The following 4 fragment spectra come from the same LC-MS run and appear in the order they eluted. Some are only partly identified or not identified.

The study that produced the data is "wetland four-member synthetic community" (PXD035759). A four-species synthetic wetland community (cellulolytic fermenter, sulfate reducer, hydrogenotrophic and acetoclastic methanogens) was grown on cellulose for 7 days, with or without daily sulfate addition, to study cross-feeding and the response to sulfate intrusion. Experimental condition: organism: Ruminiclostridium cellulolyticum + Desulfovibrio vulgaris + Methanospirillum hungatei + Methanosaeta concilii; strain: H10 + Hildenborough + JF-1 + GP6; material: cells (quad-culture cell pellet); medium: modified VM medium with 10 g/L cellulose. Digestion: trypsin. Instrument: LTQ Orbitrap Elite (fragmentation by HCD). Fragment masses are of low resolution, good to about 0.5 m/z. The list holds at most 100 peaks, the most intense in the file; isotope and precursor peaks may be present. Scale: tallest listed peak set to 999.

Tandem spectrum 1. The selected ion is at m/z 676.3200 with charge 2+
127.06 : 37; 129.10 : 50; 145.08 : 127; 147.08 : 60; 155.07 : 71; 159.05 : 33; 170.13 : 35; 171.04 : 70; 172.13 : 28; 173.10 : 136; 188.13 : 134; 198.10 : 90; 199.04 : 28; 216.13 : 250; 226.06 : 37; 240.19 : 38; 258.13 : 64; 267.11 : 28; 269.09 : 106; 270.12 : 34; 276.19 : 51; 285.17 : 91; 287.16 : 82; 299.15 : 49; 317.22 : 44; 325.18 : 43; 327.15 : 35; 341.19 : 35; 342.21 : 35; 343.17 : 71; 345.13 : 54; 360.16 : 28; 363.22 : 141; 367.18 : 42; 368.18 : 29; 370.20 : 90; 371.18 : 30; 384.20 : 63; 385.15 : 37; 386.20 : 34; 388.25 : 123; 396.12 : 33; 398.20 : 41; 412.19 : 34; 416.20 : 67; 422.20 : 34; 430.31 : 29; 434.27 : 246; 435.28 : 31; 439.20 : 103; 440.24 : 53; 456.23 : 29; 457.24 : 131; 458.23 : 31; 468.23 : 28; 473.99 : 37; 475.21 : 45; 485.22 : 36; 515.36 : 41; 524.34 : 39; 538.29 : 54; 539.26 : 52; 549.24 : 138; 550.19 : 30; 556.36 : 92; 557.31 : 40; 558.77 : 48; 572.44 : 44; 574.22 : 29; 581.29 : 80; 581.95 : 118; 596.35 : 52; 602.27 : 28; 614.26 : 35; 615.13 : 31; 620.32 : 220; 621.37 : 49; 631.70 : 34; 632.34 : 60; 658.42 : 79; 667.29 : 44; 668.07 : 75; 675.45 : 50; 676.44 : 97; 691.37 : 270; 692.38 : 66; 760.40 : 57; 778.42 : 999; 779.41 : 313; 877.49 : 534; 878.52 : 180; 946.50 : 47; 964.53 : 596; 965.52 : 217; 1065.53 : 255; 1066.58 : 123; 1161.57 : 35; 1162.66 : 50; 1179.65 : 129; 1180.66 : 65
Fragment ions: 147.08 = y(1), 276.19 = y(2), 363.22 = y(3), 434.27 = y(4), 549.24 = y(5), 620.32 = y(6), 691.37 = y(7), 778.42 = y(8), 877.49 = y(9), 439.20 = y(9)²⁺, 964.53 = y(10), 1065.53 = y(11), 1179.65 = y(12), 173.10 = b(2), 287.16 = b(3), 388.25 = b(4), 475.21 = b(5), 129.10 = y(1)-H2O, 760.40 = y(8)-H2O, 946.50 = y(10)-H2O, 1161.57 = y(12)-H2O, 1162.66 = y(12)-NH3, 581.29 = y(12)-H2O²⁺, 155.07 = b(2)-H2O, 269.09 = b(3)-H2O, 370.20 = b(4)-H2O, 457.24 = b(5)-H2O, 556.36 = b(6)-H2O, 145.08 = a(2), 360.16 = a(4), 435.28 = y(4)+i, 550.19 = y(5)+i, 621.37 = y(6)+i, 692.38 = y(7)+i, 779.41 = y(8)+i, 878.52 = y(9)+i, 965.52 = y(10)+i, 1066.58 = y(11)+i, 1180.66 = y(12)+i
Proposed peptide: ATNTSVSAADASEK, 99%
PTMs: none | Matched intensity: 67% | Source protein: cellulase (Ccel_0920, B8I8Q5) | Residues: 26-39

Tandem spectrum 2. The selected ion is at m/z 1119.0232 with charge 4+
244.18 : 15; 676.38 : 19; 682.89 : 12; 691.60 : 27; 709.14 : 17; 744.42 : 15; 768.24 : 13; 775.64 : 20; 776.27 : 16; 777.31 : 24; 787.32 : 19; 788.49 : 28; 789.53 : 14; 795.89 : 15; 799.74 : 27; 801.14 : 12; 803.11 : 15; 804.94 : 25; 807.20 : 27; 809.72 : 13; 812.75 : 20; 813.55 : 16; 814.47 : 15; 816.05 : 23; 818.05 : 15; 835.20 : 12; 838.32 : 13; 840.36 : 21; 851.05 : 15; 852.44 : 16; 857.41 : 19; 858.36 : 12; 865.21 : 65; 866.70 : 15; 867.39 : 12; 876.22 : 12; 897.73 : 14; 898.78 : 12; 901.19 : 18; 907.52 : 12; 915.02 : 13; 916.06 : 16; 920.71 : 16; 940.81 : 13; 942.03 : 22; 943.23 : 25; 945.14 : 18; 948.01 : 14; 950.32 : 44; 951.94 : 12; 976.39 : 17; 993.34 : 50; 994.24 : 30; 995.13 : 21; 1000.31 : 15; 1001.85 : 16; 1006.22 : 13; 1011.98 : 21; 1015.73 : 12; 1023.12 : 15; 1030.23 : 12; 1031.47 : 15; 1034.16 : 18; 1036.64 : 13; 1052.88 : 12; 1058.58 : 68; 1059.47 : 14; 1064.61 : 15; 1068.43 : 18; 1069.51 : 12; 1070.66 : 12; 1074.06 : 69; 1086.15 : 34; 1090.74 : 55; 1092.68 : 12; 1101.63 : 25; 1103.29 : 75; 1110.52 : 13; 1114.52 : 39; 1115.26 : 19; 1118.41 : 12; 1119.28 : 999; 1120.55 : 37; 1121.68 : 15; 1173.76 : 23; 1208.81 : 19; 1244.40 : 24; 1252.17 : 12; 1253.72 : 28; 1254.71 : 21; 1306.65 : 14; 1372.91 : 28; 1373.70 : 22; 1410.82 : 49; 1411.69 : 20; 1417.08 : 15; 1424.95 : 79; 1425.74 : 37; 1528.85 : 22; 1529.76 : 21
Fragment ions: 744.42 = y(7), 1253.72 = y(12), 865.21 = y(16)²⁺, 1208.81 = y(22)²⁺, 1424.95 = y(26)²⁺, 950.32 = y(26)³⁺, 244.18 = b(2), 1064.61 = b(19)²⁺, 1372.91 = b(24)²⁺, 1528.85 = b(27)²⁺, 1074.06 = b(28)³⁺, 1114.52 = prec-H2O⁴⁺, 1254.71 = y(12)+i
Proposed peptide: DQPNTSM(ox)SRYDANKPATYAPEFQDPSKYPSPLDTSQPVGR with an M+1 precursor, 55%; alternatively DQPNTSM(ox)SRYDAN(deam)KPATYAPEFQDPSKYPSPLDTSQPVGR, 5%; alternatively DQPN(deam)TSM(ox)SRYDANKPATYAPEFQDPSKYPSPLDTSQPVGR, 5%
Either deamidation, or the instrument picked a heavier isotope.

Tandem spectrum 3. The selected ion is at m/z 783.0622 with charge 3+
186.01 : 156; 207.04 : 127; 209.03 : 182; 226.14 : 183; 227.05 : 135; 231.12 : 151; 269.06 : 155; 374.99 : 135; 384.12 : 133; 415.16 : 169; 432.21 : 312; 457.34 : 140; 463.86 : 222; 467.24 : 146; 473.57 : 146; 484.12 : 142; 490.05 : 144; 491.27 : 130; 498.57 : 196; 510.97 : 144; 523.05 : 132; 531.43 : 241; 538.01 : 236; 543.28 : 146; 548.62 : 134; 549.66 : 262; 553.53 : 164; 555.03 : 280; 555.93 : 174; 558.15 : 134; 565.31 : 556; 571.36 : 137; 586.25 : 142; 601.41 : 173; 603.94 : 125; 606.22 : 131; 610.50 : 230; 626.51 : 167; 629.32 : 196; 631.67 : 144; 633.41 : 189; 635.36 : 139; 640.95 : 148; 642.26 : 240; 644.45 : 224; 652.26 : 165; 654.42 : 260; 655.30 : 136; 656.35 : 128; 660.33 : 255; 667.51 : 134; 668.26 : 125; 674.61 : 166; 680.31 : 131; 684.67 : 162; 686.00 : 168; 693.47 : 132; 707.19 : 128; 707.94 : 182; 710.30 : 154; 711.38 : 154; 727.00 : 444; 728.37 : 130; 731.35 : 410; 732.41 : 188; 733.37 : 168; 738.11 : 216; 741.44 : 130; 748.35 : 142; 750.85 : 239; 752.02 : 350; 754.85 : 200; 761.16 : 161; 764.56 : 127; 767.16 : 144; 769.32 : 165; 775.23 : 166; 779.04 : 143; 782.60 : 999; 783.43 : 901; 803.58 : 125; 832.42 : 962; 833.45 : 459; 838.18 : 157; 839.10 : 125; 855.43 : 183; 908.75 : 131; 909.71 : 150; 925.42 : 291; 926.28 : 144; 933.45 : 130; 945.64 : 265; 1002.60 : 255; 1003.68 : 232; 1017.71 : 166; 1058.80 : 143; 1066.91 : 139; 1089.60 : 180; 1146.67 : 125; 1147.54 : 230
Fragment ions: 432.21 = y(4), 531.43 = y(5), 660.33 = y(6), 731.35 = y(7), 832.42 = y(8), 945.64 = y(9), 1002.60 = y(10), 1089.60 = y(11), 1146.67 = y(12), 384.12 = b(4), 565.31 = b(12)²⁺, 415.16 = y(4)-NH3, 925.42 = b(10) or y(20)²⁺, 732.41 = y(7)+i, 833.45 = y(8)+i
Proposed peptide: AAIQNGIDAAFGAGSGITAEVNNGK with an M+1 precursor, 99%
PTMs: none | Matched intensity: 23% | Source protein: Flagellar hook-associated protein 2 (Ccel_0105, B8I4D9) | Residues: 296-320

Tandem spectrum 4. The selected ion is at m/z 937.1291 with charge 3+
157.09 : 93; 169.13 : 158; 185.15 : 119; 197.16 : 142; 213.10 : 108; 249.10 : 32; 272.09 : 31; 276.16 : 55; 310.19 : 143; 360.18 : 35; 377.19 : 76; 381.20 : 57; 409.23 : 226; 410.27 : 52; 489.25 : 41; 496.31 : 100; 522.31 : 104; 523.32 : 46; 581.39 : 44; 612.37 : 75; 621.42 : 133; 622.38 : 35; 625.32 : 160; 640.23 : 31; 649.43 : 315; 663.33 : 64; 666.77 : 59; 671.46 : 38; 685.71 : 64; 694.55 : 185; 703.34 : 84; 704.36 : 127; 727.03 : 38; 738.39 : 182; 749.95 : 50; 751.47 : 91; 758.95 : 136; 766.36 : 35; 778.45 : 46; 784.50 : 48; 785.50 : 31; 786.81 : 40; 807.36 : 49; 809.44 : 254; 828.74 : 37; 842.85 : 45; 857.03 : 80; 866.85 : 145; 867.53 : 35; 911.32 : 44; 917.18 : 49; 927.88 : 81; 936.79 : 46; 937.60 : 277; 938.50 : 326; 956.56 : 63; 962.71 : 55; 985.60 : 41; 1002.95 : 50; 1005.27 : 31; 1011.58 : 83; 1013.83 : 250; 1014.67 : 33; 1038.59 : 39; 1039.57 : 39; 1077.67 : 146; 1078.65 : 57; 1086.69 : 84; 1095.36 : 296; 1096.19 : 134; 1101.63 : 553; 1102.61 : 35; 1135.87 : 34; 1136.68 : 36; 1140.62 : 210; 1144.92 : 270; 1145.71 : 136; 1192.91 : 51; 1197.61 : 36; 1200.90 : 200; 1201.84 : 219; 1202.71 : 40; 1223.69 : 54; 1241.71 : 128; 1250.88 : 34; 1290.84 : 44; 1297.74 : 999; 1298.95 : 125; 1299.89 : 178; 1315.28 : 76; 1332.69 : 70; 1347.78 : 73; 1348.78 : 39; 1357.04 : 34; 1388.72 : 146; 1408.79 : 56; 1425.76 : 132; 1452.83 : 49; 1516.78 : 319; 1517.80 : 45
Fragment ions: 663.33 = y(6), 778.45 = y(7), 962.71 = y(9), 1077.67 = y(10), 1290.84 = y(12), 927.88 = y(17)²⁺, 1013.83 = y(19)²⁺, 1095.36 = y(20)²⁺, 1144.92 = y(21)²⁺, 1250.88 = y(23)²⁺, 213.10 = b(2), 310.19 = b(3), 409.23 = b(4), 522.31 = b(5), 621.42 = b(6), 784.50 = b(7), 956.56 = b(9), 1241.71 = y(23)-H2O²⁺, 766.36 = b(7)-H2O, 1101.63 = b(10)-H2O, 751.47 = b(14)-H2O²⁺, 185.15 = a(2), 866.85 = b(16)²⁺ or y(24)³⁺, 410.27 = b(4)+i, 523.32 = b(5)+i, 622.38 = b(6)+i, 1078.65 = y(10)+i, 1102.61 = b(10)-H2O+i
Proposed peptide: PDPVIVYGDYNNDGNVDALDFAGLKK, 99%
PTMs: none | Matched intensity: 31% | Source protein: Endoglucanase A (celCCA, P17901) | Residues: 407-432